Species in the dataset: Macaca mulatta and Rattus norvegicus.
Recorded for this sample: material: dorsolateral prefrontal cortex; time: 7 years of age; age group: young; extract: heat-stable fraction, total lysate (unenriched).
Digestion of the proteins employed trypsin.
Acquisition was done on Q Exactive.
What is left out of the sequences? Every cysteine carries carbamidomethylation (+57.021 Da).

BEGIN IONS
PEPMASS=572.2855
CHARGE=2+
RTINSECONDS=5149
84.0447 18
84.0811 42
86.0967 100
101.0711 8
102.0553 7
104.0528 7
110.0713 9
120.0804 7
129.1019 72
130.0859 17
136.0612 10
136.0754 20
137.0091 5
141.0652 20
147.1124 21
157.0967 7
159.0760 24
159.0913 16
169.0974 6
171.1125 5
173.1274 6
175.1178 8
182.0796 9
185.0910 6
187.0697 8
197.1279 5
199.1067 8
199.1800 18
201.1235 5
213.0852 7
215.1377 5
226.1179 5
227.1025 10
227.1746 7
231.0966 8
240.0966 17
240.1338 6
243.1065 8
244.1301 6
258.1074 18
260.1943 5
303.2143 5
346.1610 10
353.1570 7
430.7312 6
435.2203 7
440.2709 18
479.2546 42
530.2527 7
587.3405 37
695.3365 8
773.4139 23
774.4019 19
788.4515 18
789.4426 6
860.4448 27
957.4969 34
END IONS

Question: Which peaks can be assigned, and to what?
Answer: [(84.0447, "imm. E-H2O"), (84.0811, "imm. K-NH3"), (102.0553, "imm. E"), (110.0713, "imm. H"), (120.0804, "imm. F"), (129.1019, "y1-H2O+"), (130.0859, "y1-NH3+"), (147.1124, "y1+"), (159.0760, "a2+"), (159.0913, "imm. W"), (187.0697, "b2+"), (303.2143, "y2+"), (430.7312, "y6++"), (440.2709, "y3+"), (479.2546, "y7++"), (587.3405, "y4+"), (773.4139, "y5+"), (860.4448, "y6+"), (957.4969, "y7+")]

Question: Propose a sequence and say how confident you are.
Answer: GEPSWFHRK
Assignment confidence: high

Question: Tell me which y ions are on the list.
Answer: y1, y2, y3, y4, y5, y6 and y7.

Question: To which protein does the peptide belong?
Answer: Transgelin-3 (Tagln3, P37805, Rattus norvegicus), residues 146 to 154; number of other genes with the same peptide: 2.

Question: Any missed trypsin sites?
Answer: Cleavage was missed after R8, for a total of 1.